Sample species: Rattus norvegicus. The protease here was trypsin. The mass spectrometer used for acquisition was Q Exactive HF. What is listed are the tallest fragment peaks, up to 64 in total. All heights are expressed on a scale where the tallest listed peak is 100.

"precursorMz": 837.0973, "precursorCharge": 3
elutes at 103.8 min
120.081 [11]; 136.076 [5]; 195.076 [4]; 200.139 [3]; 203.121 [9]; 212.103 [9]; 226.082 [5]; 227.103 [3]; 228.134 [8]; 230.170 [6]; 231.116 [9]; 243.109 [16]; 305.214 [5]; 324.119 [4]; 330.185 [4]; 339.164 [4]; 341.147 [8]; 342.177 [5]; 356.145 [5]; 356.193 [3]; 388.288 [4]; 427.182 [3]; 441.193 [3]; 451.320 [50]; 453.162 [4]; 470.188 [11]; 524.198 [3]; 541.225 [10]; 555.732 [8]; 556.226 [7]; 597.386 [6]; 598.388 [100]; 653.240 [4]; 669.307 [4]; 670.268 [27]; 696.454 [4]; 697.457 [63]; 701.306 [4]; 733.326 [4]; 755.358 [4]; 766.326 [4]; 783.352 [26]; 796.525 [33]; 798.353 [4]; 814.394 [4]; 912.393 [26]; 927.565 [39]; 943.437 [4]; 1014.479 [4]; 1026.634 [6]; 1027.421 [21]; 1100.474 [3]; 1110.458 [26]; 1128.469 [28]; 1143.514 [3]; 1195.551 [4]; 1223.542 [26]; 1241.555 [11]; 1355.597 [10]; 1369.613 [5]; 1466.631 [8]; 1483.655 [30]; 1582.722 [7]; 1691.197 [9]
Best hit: NPEEAELEDTLNQVMVVFK[TMTpro] - confident, 99%
Modified residues: a TMTpro tag on K19; Elemental formula: C104[13C]7H178N24[15N]2O37S; Monoisotopic mass: 2508.2742 Da; Precursor error: -1.7 ppm; Cleavages seen: 17 of 18; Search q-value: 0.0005; Protein match: Cullin-1 (Cul1, A0A8I5Y0H0); Residues: 436-454; Taxon: Rattus norvegicus; Measured neutral mass: 2508.270 Da
Peak identities: 120.081 = imm. F | 195.076 = b_2-NH3 | 200.139 = int(LN-CO) | 203.121 = int(VM-CO) | 212.103 = b_2 | 227.103 = int(PE) | 228.134 = int(LN) | 231.116 = int(VM) | 243.109 = int(NQ) | 305.214 = intact tag | 324.119 = b_3-NH3 | 330.185 = int(VMV) | 341.147 = b_3 | 342.177 = int(NQV) | 356.145 = int(PEE) | 356.193 = int(LNQ) | 427.182 = int(PEEA) | 451.320 = y_1 | 453.162 = b_4-NH3 | 470.188 = b_4 | 524.198 = b_5-NH3 | 541.225 = b_5 | 556.226 = int(PEEAE) | 598.388 = y_2 | 653.240 = b_6-NH3 | 669.307 = int(PEEAEL) | 670.268 = b_6 | 697.457 = y_3 | 755.358 = a_7 | 766.326 = b_7-NH3 | 783.352 = b_7 | 796.525 = y_4 | 912.393 = b_8 | 927.565 = y_5 | 1026.634 = y_6 | 1027.421 = b_9 | 1100.474 = a_10 | 1110.458 = b_10-H2O | 1128.469 = b_10 | 1223.542 = b_11-H2O | 1241.555 = b_11 | 1355.597 = b_12 | 1466.631 = b_13-NH3 | 1483.655 = b_13 | 1582.722 = b_14